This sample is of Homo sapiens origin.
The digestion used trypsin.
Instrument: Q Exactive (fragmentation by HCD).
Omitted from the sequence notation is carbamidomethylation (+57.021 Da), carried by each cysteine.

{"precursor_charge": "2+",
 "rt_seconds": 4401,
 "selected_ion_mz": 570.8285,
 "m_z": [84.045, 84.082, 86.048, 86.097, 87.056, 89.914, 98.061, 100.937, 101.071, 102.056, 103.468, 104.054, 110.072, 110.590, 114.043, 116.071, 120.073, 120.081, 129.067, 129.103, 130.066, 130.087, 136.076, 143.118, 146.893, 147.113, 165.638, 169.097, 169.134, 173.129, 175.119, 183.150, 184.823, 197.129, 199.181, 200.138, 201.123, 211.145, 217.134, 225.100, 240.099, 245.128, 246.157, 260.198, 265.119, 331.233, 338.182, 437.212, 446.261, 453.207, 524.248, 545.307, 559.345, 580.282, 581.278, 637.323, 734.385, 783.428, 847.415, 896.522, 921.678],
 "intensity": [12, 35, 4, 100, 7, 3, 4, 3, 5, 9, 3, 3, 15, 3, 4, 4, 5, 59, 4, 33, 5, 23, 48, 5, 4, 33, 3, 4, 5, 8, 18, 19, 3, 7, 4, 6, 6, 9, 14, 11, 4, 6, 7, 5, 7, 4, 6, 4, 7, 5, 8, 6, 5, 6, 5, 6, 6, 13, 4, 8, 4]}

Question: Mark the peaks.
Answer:
147.113 → y1 +K
260.198 → y2 +L
331.233 → y3 +A
446.261 → y4 +D
559.345 → y5 +L
783.428 → y7 +SH
896.522 → y8 +L
245.128 → b2 +FP
129.103 → y1-18
130.087 → y1-17
217.134 → a2
173.129 → internal LS-28
183.150 → internal PL-28
201.123 → internal LS
211.145 → internal PL
225.100 → internal SH
338.182 → internal LSH
437.212 → internal HLDA
453.207 → internal SHLD
84.082 → immonium K-17
86.097 → immonium L/I
110.072 → immonium H
120.081 → immonium F

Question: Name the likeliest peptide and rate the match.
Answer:
- FPLSHLDALK (prob. 99%)